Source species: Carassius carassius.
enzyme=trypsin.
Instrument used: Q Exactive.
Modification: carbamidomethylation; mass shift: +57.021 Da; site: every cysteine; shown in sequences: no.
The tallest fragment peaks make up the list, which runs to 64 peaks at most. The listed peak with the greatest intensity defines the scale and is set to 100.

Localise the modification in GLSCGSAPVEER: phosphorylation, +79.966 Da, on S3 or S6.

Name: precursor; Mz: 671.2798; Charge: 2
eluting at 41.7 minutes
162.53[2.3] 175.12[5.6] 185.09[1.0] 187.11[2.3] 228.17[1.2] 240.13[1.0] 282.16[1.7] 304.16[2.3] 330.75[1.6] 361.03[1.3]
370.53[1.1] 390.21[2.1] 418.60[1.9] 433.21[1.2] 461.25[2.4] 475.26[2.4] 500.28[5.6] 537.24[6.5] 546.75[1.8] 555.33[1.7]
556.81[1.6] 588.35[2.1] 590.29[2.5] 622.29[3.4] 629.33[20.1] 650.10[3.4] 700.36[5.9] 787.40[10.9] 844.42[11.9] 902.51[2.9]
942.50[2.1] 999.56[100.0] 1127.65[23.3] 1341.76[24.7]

The position is S3, as in GLS(ph)CGSAPVEER. The ion evidence from y7 at 787.40 and y8 at 844.42 matches a modified S3 and not a modification on S6.

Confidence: 99%
Fragment assignments: 175.12 [y1], 240.13 [b3-H3PO4], 304.16 [y2], 433.21 [y3], 537.24 [y10-H3PO4++], 622.29 [p-H3PO4++], 629.33 [y5], 700.36 [y6], 787.40 [y7], 844.42 [y8]
Further peaks fit a co-eluting peptide: DVKPSNILVNSR, charge 2, m/z 671.38; its peaks: 588.35 [y5], 902.51 [y8], 999.56 [y9], 1127.65 [y10]